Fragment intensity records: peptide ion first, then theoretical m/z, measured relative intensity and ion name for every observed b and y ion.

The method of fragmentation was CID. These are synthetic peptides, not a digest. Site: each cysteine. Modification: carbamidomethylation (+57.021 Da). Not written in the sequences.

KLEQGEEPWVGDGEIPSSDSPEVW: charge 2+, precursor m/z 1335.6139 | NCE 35
371.229/1 <b3>
433.208/1 <y3>
499.287/1 <b4>
530.261/8 <y4>
556.309/1 <b5>
617.293/4 <y5>
685.352/3 <b6>
713.336/1 <b13^2>
732.320/1 <y6>
814.394/19 <b7>
819.352/2 <y7>
834.399/1 <b15^2>
906.384/1 <y8>
911.447/1 <b8>
926.442/1 <b17^2>
1003.437/100 <y9>
1027.471/1 <b19^2>
1070.987/2 <b20^2>
1097.526/9 <b9>
1116.521/13 <y10>
1119.513/1 <b21^2>
1184.035/3 <b22^2>
1196.595/43 <b10>
1233.569/35 <b23^2>
1245.563/1 <y11>
1253.616/5 <b11>
1302.585/11 <y12>
1368.643/15 <b12>
1417.612/1 <y13>
1425.664/1 <b13>
1474.633/27 <y14>
1554.707/11 <b14>
1573.702/5 <y15>
1667.791/91 <b15>
1759.781/1 <y16>
1764.844/1 <b16>
1851.876/3 <b17>
1856.834/16 <y17>
1938.908/2 <b18>
1985.876/1 <y18>

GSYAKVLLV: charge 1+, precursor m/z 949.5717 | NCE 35
308.124/1 <b3>
344.254/1 <y3>
379.161/5 <b4>
443.323/1 <y4>
507.256/5 <b5>
571.418/2 <y5>
606.325/25 <b6>
642.455/1 <y6>
719.409/40 <b7>
805.518/1 <y7>
832.493/100 <b8>
892.550/1 <y8>

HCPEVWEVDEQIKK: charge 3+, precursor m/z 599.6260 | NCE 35
198.078/1 <b3^2>
262.600/2 <b4^2>
275.208/11 <y2>
298.097/65 <b2>
312.134/2 <b5^2>
323.200/16 <y5^2>
380.714/6 <y6^2>
388.292/10 <y3>
395.150/2 <b3>
405.174/17 <b6^2>
430.248/40 <y7^2>
469.695/12 <b7^2>
494.769/15 <y8^2>
516.350/11 <y4>
519.229/8 <b8^2>
524.192/25 <b4>
576.743/3 <b9^2>
587.809/55 <y9^2>
623.261/100 <b5>
637.343/19 <y10^2>
641.264/9 <b10^2>
645.393/29 <y5>
701.864/3 <y11^2>
705.293/6 <b11^2>
760.420/86 <y6>
761.835/53 <b12^2>
809.340/46 <b6>
859.488/71 <y7>
938.383/52 <b7>
988.531/37 <y8>
1037.451/12 <b8>
1152.478/13 <b9>
1174.610/9 <y9>
1273.679/3 <y10>
1281.521/2 <b10>
1402.721/1 <y11>
1409.579/3 <b11>
1522.663/3 <b12>

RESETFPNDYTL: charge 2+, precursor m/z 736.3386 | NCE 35
233.150/9 <y2>
286.151/1 <b2>
373.183/1 <b3>
396.213/3 <y3>
424.201/1 <b7^2>
481.222/1 <b8^2>
502.226/8 <b4>
511.240/1 <y4>
538.736/1 <b9^2>
603.273/15 <b5>
620.267/13 <b10^2>
625.283/2 <y5>
670.791/75 <b11^2>
722.336/98 <y6>
750.342/100 <b6>
847.394/1 <b7>
869.404/10 <y7>
961.437/5 <b8>
970.452/3 <y8>
1076.464/10 <b9>
1099.494/1 <y9>
1186.526/2 <y10>
1239.528/24 <b10>
1340.575/1 <b11>

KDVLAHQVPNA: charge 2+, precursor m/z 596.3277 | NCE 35
204.098/3 <y2>
244.129/3 <b2>
264.163/1 <b5^2>
301.151/49 <y3>
332.692/1 <b6^2>
333.172/1 <y6^2>
343.198/3 <b3>
400.219/9 <y4>
425.233/2 <y8^2>
446.256/5 <b8^2>
456.282/6 <b4>
494.782/63 <b9^2>
527.319/11 <b5>
528.278/9 <y5>
532.280/5 <y10^2>
551.804/66 <b10^2>
664.378/10 <b6>
665.337/12 <y6>
736.374/8 <y7>
792.436/12 <b7>
849.458/5 <y8>
891.505/100 <b8>
948.526/5 <y9>
988.557/13 <b9>
1063.553/12 <y10>
1102.600/1 <b10>

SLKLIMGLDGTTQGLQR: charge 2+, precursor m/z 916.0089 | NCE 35
303.178/3 <y2>
329.218/3 <b3>
416.262/2 <y3>
430.733/1 <y8^2>
442.302/20 <b4>
473.283/13 <y4>
486.283/9 <b9^2>
488.246/1 <y9^2>
555.386/23 <b5>
565.318/2 <b11^2>
573.299/8 <y11^2>
601.342/10 <y5>
686.427/31 <b6>
695.361/2 <y13^2>
702.389/19 <y6>
708.382/2 <b14^2>
743.448/16 <b7>
764.924/4 <b15^2>
803.437/14 <y7>
815.951/45 <y15^2>
856.532/34 <b8>
860.458/94 <y8>
872.493/9 <y16^2>
971.559/58 <b9>
975.485/58 <y9>
1028.581/7 <b10>
1088.569/24 <y10>
1129.629/10 <b11>
1145.591/100 <y11>
1230.676/7 <b12>
1276.631/85 <y12>
1358.735/12 <b13>
1389.715/42 <y13>
1415.756/4 <b14>
1502.800/21 <y14>
1528.840/7 <b15>
1630.895/1 <y15>
1656.899/11 <b16>

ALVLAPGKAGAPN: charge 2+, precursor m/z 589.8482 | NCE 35
185.128/2 <b2>
230.114/14 <y2>
279.156/1 <y6^2>
284.197/9 <b3>
301.151/2 <y3>
356.193/4 <y8^2>
358.172/1 <y4>
391.711/1 <y9^2>
397.281/10 <b4>
411.266/1 <b9^2>
429.209/2 <y5>
448.253/2 <y10^2>
468.318/69 <b5>
475.295/1 <b11^2>
497.788/8 <y11^2>
523.821/5 <b12^2>
554.330/2 <y12^2>
557.304/3 <y6>
565.371/2 <b6>
614.326/2 <y7>
622.392/1 <b7>
711.378/100 <y8>
750.487/2 <b8>
782.416/18 <y9>
821.524/2 <b9>
878.546/2 <b10>
895.500/9 <y10>
949.583/26 <b11>
994.568/1 <y11>
1046.636/1 <b12>

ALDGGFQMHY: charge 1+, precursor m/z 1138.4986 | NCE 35
319.140/2 <y2>
357.177/1 <b4>
414.198/1 <b5>
450.181/8 <y3>
561.267/8 <b6>
578.239/6 <y4>
689.325/11 <b7>
725.308/5 <y5>
782.329/6 <y6>
820.366/15 <b8>
839.350/83 <y7>
954.377/22 <y8>
957.425/100 <b9>
1067.462/2 <y9>